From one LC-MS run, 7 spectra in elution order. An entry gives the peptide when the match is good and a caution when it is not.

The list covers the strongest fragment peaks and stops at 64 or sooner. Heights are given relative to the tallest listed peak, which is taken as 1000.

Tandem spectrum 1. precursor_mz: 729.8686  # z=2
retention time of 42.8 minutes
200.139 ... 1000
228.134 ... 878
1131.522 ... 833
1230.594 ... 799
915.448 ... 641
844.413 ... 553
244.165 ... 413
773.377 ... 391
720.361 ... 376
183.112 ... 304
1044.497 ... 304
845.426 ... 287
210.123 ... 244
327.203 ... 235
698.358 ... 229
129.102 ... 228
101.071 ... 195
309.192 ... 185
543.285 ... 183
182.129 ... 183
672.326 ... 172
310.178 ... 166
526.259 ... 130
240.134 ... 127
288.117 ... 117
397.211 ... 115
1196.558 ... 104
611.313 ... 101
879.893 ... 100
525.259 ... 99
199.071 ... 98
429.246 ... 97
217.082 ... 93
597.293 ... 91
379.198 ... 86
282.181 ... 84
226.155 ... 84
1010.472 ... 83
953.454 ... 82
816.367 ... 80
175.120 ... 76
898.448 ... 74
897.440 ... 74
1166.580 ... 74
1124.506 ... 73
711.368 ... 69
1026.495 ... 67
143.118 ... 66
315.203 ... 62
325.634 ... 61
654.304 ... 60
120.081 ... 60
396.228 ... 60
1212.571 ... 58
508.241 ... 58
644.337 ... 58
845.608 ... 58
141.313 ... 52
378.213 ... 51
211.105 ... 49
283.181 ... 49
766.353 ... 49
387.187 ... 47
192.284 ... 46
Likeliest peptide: none found

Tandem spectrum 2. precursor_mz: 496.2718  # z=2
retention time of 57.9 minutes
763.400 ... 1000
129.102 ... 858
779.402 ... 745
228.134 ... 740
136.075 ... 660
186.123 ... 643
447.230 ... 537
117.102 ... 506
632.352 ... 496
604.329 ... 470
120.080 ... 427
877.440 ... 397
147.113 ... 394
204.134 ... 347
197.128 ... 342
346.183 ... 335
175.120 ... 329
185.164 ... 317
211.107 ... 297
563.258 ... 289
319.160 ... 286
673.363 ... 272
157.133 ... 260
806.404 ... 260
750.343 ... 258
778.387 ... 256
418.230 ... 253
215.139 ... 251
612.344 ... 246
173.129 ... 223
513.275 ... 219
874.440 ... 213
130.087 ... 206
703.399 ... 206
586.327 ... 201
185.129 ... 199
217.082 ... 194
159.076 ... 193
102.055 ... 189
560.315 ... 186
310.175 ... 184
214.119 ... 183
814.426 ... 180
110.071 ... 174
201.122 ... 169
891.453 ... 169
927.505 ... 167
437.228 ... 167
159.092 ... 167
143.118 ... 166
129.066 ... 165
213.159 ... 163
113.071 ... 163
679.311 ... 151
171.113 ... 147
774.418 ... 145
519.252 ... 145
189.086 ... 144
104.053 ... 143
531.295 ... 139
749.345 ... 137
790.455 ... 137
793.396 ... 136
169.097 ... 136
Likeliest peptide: no reliable match

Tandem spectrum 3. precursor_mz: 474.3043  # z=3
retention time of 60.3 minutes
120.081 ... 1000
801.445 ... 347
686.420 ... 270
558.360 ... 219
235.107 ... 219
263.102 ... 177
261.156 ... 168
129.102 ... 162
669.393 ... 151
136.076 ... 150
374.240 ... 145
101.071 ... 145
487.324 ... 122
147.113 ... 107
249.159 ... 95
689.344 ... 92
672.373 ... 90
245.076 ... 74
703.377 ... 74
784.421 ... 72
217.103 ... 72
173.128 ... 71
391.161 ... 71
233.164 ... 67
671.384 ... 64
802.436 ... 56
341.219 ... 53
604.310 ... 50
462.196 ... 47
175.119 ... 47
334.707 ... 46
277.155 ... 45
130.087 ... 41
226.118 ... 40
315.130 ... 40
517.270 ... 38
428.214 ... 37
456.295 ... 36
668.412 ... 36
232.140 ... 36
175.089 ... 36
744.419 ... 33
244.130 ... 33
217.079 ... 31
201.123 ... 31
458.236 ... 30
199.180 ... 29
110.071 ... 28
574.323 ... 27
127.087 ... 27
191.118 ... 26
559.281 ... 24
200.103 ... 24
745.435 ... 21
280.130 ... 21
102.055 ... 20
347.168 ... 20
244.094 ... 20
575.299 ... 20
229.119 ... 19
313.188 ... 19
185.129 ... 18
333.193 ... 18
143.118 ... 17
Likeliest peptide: not identified
Seems to contain ions of: FDQALLNK (2+, m/z 474.76): y1 = 147.113, y2 = 261.156, b2 = 263.102, y3 = 374.240, b3 = 391.161, b4 = 462.196, y4 = 487.324, y5 = 558.360, y6 = 686.420, y7 = 801.445

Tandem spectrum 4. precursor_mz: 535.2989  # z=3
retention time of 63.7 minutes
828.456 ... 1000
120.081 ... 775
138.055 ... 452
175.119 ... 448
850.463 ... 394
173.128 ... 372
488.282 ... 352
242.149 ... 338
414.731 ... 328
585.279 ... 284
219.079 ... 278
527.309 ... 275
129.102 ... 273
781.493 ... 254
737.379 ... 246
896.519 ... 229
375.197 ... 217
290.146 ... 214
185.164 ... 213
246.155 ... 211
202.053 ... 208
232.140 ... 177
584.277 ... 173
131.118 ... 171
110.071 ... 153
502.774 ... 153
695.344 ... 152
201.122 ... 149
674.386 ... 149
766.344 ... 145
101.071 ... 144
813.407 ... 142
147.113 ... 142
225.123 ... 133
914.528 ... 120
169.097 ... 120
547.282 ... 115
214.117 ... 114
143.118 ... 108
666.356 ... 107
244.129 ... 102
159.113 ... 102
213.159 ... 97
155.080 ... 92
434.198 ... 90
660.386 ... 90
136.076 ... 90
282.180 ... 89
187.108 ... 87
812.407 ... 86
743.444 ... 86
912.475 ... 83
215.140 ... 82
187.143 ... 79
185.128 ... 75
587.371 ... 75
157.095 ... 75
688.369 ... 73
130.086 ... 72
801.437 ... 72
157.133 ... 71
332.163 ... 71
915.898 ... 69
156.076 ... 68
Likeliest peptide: KKTAVSEAAVMEAIR (30%); alternatively none of these (70%)
Marked peaks: y1 = 175.119, y4 = 488.282, b2(2+) = 129.102, b4(2+) = 215.140

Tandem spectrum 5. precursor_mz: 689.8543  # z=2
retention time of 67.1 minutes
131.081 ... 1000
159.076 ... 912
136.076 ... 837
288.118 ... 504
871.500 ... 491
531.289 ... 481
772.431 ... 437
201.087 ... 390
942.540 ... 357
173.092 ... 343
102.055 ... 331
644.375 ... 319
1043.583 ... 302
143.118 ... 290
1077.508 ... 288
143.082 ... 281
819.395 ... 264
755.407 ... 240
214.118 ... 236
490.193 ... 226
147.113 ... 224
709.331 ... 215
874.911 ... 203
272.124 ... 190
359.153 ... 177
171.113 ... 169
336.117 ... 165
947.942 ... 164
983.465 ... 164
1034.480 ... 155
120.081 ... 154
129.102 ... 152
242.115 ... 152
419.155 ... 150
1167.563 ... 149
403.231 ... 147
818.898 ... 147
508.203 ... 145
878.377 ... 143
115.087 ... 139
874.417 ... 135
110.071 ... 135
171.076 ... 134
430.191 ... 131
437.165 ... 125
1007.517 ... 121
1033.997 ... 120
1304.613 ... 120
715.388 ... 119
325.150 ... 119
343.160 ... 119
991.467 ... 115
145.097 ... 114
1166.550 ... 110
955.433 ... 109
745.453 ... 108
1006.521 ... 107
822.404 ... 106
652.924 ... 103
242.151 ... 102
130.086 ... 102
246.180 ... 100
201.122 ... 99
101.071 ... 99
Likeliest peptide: M(ox)STTALQRPETK (50%); alternatively none of these (50%)
Marked peaks: y7 = 871.500, y8 = 942.540, immonium E = 102.055, y9 = 1043.583, b5-H2O = 490.193, y1 = 147.113, b3-CH4SO = 272.124, b3 = 336.117, y1-H2O = 129.102, b4-H2O = 419.155, b5 = 508.203, b2-CH4SO = 171.076, b4 = 437.165, y1-NH3 = 130.086, immonium Q = 101.071
Probable co-eluting peptide: SAEAAAVSTAEQGYLHC(cam)GPHGAGHFVK (4+, m/z 688.83): b2 = 159.076, y2 = 246.180, b3 = 288.118, b5 = 430.191, y7 = 715.388, y10 = 1006.521, y11 = 1166.550

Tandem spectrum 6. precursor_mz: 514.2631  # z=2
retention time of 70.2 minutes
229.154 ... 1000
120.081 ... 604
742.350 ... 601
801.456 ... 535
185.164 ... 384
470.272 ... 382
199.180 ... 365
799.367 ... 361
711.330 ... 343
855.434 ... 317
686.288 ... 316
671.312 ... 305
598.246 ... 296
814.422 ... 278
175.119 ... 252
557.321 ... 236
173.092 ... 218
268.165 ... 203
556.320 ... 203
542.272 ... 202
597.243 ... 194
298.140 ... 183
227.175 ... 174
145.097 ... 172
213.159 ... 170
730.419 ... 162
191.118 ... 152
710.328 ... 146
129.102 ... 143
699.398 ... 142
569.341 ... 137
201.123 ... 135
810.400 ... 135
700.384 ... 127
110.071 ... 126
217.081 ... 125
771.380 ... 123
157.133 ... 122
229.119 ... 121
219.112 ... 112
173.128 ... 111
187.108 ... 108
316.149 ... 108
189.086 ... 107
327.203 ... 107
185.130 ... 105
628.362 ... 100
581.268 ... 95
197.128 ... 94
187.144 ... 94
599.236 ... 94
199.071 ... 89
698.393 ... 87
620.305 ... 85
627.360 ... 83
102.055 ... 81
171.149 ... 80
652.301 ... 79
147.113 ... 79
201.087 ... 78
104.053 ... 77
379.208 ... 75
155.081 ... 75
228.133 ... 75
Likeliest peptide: ATLAEYGFR (95%)
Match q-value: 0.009
Order taken from the database: A1-T2, G7-F8
Marked peaks: immonium F = 120.081, y6 = 742.350, y7 = 855.434, y5 = 671.312, y1 = 175.119, b2 = 173.092, b3-H2O = 268.165, y4 = 542.272, a2 = 145.097, immonium E = 102.055, y3 = 379.208, b2-H2O = 155.081

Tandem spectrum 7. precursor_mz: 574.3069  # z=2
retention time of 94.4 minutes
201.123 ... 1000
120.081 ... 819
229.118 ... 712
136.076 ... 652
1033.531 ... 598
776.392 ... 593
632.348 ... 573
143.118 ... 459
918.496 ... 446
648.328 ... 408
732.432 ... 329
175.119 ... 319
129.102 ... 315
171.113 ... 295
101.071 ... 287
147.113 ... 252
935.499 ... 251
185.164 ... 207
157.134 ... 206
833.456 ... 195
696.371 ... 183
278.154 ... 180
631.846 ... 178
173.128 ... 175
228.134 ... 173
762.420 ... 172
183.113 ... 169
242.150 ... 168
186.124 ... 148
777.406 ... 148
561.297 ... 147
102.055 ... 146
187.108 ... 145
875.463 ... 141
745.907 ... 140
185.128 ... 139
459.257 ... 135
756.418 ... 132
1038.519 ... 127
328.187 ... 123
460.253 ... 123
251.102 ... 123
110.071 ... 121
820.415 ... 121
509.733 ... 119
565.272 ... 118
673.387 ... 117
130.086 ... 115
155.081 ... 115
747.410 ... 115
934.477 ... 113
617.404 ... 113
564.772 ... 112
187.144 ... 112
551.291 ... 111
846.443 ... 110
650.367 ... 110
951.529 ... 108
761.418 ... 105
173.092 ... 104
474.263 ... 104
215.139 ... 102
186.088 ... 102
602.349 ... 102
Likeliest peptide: IDGEDLLIMK selected as M+1 (85%); alternatively none of these (15%)
Order taken from the database: G3-E4
Marked peaks: a2 = 201.123, b2 = 229.118, y9 = 1033.531, y8 = 918.496, y6 = 732.432, y1-H2O = 129.102, y1 = 147.113, y2 = 278.154, immonium E = 102.055, y1-NH3 = 130.086, y5 = 617.404
Probable co-eluting peptide: AVAALEQYVQSSGLER (3+, m/z 574.30): b2 = 171.113, y1 = 175.119, b3 = 242.150, y4 = 474.263, y5 = 561.297, y6 = 648.328, y7 = 776.392, y8 = 875.463, y9 = 1038.519

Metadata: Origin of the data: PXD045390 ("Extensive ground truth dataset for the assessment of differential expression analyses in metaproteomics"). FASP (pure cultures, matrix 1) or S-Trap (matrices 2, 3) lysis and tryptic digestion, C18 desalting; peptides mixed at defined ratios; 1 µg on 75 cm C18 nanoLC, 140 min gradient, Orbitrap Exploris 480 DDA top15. Enzyme used for proteolysis: trypsin. The mass spectrometer used was Orbitrap Exploris 480, with HCD as the fragmentation method.